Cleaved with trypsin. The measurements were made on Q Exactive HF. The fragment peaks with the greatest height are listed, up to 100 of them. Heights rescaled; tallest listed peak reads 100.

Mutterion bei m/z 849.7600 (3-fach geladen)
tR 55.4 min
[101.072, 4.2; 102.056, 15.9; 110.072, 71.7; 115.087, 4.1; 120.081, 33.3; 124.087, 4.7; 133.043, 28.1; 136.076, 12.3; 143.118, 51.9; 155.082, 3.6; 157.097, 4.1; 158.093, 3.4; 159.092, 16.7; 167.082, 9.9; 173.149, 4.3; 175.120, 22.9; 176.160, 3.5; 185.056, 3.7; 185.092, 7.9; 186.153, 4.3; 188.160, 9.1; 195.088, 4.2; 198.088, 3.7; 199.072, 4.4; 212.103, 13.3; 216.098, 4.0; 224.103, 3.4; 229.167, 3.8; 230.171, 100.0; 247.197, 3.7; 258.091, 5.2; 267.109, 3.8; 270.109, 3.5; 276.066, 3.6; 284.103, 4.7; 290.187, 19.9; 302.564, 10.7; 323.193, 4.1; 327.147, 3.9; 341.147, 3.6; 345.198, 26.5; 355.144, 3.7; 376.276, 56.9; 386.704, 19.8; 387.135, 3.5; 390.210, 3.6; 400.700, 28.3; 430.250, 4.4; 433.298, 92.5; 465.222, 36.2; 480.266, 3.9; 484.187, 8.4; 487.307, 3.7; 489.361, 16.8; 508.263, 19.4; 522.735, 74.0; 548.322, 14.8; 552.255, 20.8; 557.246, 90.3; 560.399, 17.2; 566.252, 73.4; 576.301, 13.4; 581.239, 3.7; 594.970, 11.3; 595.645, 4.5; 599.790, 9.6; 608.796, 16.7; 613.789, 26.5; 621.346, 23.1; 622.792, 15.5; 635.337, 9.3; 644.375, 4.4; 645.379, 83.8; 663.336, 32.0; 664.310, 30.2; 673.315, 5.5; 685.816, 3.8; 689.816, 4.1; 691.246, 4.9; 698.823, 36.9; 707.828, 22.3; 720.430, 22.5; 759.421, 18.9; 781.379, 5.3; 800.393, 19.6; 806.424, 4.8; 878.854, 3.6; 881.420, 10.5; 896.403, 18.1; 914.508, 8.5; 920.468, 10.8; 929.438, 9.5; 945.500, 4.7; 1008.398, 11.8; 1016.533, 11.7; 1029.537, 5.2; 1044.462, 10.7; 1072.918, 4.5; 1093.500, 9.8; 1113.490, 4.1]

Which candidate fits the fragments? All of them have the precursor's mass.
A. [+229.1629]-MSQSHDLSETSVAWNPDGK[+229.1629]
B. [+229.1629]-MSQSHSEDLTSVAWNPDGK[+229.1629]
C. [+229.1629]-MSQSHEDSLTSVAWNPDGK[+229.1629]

C

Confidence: 0.99
Peak identities: 101.07 is immonium Q | 102.06 is immonium E | 110.07 is immonium H | 159.09 is immonium W | 198.09 is internal-SQ-H2O | 212.10 is internal-NP | 216.10 is internal-SQ | 230.17 is cleaved tag | 267.11 is internal-HE | 270.11 is internal-PDG | 323.19 is y4++ | 376.28 is y1 | 400.70 is b5++ | 433.30 is y2 | 465.22 is b6++ | 522.74 is b7++ | 548.32 is y3 | 557.25 is b8-H2O++ | 566.25 is b8++ | 576.30 is b3 | 613.79 is b9-H2O++ | 622.79 is b9++ | 635.34 is a4 | 645.38 is y4 | 663.34 is b4 | 664.31 is b10-H2O++ | 673.32 is b10++ | 707.83 is b11-H2O++ | 759.42 is y5 | 800.39 is b5 | 929.44 is b6 | 945.50 is y6 | 1016.53 is y7 | 1044.46 is b7 | 1113.49 is b8-H2O